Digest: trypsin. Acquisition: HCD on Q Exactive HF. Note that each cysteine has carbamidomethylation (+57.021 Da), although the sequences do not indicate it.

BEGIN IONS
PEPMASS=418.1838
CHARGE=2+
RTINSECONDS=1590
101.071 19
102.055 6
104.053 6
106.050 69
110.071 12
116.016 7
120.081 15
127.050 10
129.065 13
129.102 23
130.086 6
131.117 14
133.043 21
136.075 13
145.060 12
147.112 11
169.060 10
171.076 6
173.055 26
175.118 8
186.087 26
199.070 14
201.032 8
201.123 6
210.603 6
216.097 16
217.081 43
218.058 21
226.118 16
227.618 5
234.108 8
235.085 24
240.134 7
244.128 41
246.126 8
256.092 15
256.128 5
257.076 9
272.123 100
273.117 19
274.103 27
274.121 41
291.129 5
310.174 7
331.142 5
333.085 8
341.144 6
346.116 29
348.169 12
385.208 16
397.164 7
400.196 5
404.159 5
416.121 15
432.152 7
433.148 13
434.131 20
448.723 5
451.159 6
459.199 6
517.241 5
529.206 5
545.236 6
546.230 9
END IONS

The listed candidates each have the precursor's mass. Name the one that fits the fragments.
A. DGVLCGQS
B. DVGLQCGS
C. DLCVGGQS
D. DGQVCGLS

Answer: A
How many b and y ions does each candidate match? 8 for A, 4 for B, 4 for C and 2 for D.

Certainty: high, 99%
Peak identities: 101.07 = Imm-Q; 106.05 = y1; 133.04 = Imm-C(cam); 145.06 = a2; 173.06 = b2; 186.09 = internal-GQ; 216.10 = y2-H2O; 217.08 = y2-NH3; 218.06 = internal-CG; 234.11 = y2; 244.13 = a3; 246.13 = internal-LC-CO; 272.12 = b3; 273.12 = y3-H2O; 274.10 = y3-NH3; 274.12 = internal-LC; 291.13 = y3; 331.14 = internal-LCG; 346.12 = internal-CGQ; 385.21 = b4; 433.15 = y4-H2O; 434.13 = y4-NH3; 451.16 = y4; 459.20 = internal-LCGQ; 517.24 = a5; 545.24 = b5; 546.23 = y5-H2O